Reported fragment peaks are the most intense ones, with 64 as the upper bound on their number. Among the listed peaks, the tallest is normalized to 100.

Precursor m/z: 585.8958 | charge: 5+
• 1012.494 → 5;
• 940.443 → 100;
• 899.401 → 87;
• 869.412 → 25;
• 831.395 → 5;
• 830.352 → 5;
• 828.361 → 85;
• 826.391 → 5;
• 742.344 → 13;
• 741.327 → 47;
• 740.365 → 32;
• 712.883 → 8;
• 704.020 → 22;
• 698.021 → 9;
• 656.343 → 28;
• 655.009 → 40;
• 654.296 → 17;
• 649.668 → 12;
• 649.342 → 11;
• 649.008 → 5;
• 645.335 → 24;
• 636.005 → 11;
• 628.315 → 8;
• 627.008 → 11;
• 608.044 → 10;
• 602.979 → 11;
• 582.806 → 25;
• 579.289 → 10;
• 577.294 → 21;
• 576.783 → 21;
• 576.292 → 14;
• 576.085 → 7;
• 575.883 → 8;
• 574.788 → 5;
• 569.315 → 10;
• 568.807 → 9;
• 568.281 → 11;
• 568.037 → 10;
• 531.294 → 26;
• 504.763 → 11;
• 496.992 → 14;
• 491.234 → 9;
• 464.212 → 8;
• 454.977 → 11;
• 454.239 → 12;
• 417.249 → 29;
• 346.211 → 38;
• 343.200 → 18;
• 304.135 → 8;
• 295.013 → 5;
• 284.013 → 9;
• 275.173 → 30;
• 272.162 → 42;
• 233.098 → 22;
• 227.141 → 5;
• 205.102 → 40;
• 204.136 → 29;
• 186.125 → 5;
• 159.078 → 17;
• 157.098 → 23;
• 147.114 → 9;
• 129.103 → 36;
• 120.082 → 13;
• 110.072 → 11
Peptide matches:
1. KSSPQLEHTGVFLSTHGVGM[+15.9949]NGNNAAAGK [0.99]
Elemental formula: C123H197N39O42S
Calculated mass: 2924.4199 Da
Matched intensity: 35%
Protein's organism: Homo sapiens
Observed mass: 2924.443 Da
Residues the ladder does not order: K1-H8, G10-V11, S14-G17, N21-G22
Fragment annotation:
  110.072 imm(H)
  120.082 imm(F)
  129.103 y1-H2O
  147.114 y1
  186.125 y2-H2O
  204.136 y2
  275.173 y3
  304.135 internal-VGM[+15.9949]
  346.211 y4
  417.249 y5
  454.239 b8²⁺
  504.763 b9²⁺
  531.294 y6
  582.806 b11²⁺
  602.979 b17³⁺
  628.315 y7-NH3
  636.005 b18³⁺
  645.335 y7
  655.009 b19³⁺
  656.343 b12²⁺
  704.020 b20³⁺
  712.883 b13²⁺
  742.344 y16-H2O²⁺

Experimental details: The biological source of the sample is Homo sapiens. Enzyme: trypsin. Fragmentation was done with HCD.